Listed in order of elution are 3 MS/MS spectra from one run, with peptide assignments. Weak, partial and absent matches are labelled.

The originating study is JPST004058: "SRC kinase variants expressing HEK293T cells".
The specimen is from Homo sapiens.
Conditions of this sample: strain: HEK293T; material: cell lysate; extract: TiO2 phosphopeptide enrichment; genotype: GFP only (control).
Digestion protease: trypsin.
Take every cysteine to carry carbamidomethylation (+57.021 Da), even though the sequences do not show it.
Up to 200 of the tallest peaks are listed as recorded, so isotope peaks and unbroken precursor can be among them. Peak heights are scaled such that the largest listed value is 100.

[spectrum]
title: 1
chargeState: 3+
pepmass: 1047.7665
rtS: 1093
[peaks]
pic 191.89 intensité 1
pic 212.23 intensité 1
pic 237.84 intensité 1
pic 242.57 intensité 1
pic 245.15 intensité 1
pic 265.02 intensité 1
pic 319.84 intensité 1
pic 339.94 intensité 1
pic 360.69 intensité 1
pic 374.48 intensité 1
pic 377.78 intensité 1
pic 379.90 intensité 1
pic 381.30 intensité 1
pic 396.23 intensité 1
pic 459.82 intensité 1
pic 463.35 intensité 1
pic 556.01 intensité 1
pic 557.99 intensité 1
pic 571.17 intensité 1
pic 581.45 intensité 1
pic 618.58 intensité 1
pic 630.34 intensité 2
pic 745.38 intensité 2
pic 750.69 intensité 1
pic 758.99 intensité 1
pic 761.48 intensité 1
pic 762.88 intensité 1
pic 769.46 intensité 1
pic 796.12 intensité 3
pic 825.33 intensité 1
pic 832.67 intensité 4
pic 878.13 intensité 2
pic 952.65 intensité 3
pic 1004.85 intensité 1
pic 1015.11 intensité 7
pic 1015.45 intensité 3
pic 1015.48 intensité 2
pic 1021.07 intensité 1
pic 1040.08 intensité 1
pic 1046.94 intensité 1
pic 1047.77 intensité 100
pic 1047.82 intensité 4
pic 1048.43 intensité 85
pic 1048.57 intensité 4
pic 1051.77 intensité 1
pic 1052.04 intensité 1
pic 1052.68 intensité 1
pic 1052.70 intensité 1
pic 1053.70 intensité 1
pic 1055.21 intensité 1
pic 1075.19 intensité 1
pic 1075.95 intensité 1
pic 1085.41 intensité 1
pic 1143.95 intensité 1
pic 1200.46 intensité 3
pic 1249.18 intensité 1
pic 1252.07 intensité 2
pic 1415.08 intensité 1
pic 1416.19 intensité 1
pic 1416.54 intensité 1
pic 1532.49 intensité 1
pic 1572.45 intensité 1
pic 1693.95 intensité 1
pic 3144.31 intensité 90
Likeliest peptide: none found
Observed mass: 3140.278 Da

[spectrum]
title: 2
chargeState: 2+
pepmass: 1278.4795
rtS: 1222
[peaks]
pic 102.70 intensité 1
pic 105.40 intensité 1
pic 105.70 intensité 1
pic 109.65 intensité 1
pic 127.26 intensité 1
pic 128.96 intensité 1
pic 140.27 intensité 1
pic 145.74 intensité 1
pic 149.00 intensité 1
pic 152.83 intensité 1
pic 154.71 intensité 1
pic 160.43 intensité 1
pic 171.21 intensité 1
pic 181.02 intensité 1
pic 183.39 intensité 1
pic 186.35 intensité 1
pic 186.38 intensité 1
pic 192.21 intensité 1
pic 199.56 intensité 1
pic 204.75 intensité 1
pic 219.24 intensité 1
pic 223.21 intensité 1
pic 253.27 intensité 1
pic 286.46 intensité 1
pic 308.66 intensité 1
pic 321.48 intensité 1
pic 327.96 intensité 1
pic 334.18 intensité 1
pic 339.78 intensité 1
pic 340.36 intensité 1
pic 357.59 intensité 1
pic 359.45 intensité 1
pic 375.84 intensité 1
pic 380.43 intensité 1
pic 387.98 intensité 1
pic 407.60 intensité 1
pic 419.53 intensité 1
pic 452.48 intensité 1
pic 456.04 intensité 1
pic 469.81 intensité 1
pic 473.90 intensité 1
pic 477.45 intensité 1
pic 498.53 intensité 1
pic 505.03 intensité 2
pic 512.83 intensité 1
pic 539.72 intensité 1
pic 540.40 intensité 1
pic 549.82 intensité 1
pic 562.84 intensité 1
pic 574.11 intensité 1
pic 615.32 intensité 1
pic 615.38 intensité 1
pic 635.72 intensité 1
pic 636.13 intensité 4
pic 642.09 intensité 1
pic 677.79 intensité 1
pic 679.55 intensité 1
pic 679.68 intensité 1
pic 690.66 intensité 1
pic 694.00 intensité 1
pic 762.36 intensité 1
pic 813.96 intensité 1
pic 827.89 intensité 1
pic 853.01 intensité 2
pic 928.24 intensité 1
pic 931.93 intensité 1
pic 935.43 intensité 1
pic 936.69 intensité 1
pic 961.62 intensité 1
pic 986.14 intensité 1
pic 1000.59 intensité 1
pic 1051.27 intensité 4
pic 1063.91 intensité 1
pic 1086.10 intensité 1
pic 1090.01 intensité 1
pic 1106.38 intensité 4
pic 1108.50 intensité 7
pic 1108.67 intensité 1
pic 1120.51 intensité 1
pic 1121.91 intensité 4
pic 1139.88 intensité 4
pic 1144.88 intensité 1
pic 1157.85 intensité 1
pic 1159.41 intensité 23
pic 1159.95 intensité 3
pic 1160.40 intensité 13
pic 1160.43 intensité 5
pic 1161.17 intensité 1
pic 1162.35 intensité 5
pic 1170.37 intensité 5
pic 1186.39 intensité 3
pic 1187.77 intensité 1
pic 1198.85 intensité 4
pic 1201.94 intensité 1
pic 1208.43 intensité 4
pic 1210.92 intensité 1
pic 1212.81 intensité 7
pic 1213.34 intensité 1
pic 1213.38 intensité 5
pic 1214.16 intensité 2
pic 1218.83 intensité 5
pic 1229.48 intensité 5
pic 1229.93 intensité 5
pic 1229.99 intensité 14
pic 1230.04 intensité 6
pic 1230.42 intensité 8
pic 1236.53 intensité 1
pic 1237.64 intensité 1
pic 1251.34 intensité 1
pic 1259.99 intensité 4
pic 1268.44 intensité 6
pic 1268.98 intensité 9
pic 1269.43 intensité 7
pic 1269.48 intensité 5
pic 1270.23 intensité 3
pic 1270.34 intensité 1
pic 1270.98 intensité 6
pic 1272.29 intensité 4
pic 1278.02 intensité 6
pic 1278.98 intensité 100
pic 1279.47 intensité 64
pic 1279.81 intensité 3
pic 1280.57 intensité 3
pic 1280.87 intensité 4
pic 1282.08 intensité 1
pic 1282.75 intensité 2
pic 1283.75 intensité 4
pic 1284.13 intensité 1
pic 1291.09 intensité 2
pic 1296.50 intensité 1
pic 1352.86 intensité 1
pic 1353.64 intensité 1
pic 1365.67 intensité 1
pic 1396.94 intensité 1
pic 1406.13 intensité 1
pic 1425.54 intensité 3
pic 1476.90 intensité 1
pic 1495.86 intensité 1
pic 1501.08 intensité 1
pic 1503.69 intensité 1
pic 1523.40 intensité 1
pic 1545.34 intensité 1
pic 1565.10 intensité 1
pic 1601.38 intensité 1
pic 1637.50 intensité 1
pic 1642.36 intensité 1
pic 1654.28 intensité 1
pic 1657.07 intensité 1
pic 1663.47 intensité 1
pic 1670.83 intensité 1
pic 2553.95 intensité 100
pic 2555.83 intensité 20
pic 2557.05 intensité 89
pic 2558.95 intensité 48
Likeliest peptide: unidentified
Observed mass: 2554.944 Da

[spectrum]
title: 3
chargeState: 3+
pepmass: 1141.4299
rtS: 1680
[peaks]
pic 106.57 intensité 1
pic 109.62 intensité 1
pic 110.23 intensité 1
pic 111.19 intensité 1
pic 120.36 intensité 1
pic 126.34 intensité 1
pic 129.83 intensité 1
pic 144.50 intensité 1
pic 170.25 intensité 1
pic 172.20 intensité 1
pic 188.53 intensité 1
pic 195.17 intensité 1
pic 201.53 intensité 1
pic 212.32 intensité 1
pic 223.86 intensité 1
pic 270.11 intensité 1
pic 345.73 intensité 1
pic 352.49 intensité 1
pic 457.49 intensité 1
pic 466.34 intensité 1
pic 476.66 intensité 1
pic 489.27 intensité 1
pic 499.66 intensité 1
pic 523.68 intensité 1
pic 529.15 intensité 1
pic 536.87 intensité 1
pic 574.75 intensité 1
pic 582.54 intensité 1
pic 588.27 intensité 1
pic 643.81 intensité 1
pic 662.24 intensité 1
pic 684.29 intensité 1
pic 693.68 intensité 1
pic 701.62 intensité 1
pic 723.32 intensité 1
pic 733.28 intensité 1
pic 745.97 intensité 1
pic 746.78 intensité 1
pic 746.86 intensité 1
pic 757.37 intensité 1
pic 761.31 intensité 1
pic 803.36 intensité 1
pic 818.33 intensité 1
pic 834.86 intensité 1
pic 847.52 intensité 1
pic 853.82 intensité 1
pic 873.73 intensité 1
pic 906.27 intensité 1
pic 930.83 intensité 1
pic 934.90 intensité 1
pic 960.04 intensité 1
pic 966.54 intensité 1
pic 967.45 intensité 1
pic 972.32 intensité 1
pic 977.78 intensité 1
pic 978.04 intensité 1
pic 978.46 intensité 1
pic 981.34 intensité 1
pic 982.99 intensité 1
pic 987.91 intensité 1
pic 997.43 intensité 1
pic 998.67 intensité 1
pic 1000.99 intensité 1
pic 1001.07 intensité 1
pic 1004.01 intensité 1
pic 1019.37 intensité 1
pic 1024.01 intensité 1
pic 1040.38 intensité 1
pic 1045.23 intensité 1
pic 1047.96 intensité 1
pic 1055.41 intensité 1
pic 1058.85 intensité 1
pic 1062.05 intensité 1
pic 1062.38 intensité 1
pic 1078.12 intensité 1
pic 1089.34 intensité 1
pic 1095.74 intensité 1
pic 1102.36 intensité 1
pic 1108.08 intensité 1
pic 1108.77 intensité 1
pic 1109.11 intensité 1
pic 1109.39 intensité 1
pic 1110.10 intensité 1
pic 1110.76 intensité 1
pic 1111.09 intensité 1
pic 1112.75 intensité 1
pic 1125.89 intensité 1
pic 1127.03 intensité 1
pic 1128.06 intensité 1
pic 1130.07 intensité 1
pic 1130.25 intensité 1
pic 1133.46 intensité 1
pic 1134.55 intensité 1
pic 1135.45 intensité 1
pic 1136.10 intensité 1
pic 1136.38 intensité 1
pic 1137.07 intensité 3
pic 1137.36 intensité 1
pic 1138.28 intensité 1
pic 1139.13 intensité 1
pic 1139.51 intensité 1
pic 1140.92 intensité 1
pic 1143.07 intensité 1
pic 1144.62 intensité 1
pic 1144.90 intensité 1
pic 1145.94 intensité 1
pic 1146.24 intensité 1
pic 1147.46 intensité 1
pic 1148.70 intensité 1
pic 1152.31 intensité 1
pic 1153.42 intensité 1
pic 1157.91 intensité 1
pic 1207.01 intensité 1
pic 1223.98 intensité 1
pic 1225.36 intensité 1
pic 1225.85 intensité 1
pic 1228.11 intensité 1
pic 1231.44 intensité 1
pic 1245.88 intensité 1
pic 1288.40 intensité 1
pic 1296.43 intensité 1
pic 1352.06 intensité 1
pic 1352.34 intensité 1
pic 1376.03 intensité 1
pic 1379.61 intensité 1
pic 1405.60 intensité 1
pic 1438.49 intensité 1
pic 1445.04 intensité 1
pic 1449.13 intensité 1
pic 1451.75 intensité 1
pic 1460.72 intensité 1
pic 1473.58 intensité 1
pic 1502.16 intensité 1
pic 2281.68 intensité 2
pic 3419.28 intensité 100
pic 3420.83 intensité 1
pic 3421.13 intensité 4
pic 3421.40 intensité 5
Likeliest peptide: none found
Observed mass: 3421.268 Da